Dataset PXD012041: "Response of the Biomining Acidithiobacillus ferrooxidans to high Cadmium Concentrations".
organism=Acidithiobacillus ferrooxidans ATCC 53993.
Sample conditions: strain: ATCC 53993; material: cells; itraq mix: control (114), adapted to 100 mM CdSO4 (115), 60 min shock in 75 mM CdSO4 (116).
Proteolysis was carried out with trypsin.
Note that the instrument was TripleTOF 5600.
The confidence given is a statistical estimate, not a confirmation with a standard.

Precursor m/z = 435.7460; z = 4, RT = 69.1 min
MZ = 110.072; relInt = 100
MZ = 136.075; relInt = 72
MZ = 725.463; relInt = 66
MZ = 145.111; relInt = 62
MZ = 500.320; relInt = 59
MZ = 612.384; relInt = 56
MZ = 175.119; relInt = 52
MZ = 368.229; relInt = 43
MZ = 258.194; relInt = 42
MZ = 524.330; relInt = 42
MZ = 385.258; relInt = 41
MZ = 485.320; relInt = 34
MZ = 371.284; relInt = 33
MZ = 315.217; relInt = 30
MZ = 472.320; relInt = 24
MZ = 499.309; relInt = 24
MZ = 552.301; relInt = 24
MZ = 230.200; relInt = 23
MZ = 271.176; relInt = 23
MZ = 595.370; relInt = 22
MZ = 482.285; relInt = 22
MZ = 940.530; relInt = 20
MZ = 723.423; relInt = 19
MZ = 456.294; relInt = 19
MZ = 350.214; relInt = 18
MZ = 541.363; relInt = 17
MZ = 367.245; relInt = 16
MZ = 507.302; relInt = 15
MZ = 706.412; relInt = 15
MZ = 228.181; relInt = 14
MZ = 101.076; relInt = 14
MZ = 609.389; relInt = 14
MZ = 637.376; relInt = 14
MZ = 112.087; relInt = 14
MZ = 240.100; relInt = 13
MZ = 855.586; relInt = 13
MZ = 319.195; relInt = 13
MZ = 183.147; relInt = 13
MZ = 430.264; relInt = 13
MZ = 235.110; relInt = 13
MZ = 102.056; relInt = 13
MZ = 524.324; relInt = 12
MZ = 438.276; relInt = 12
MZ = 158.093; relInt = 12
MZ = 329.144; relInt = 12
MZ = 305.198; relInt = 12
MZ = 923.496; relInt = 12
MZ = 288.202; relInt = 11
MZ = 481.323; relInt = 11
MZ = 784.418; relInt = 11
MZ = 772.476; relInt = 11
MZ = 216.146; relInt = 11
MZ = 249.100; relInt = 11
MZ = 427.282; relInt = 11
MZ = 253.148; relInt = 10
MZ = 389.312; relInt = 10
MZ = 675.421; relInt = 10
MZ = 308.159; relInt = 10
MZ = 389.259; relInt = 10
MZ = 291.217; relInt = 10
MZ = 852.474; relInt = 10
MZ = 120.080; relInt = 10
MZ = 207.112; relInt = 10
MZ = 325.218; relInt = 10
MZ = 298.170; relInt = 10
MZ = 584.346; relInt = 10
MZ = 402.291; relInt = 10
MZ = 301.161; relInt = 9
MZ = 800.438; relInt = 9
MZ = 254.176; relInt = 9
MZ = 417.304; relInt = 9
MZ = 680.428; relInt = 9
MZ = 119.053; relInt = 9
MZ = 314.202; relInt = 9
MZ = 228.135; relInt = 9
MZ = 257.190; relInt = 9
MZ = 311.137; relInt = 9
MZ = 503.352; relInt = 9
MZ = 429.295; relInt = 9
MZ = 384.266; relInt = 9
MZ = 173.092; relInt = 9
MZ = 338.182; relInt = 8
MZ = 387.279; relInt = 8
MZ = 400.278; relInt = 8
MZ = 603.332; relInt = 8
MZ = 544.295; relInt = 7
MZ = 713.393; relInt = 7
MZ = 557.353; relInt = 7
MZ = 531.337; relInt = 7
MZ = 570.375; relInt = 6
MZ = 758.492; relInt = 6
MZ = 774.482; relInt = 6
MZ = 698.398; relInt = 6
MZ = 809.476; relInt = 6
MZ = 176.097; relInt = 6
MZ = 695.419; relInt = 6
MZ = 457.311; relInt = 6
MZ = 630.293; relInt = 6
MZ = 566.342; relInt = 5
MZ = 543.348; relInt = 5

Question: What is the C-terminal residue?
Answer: Residue: arginine (R).

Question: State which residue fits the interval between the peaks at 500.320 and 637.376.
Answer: Spacing 137.056 -> histidine (H), residue mass 137.059.

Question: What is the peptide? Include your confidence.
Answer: (itraq4)-ILEHYAEQAPLRR
Estimated probability: 0.99

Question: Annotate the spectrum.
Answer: 102.056 imm(E) | 110.072 imm(H) | 112.087 imm(R-NH3) | 136.075 imm(Y) | 145.111 cleaved tag | 158.093 y1-NH3 | 175.119 y1 | 230.200 a1 | 258.194 b1 | 311.137 internal-AEQ-H2O | 319.195 b4^2 | 329.144 internal-AEQ | 367.245 internal-PLR | 371.284 b2 | 427.282 y3-NH3 | 472.320 a3 | 500.320 b3 | 524.330 y4-NH3 | 541.363 y4 | 552.301 y9^2 | 595.370 y5-NH3 | 612.384 y5 | 637.376 b4 | 723.423 y6-NH3 | 800.438 b5 | 852.474 y7-NH3 | 923.496 y8-NH3 | 940.530 y8

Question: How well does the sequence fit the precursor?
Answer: The theoretical value, m/z 435.7473, yields a relative error of -3.0 ppm.

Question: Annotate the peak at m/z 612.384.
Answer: The ion y5 gives the peak at m/z 612.384; it corresponds to the last 5 residues (APLRR), charge 1+.

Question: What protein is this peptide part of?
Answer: Enoyl-[acyl-carrier-protein] reductase [NADH] (DN052_06130, A0A2W1KJR0), residues 207 to 219.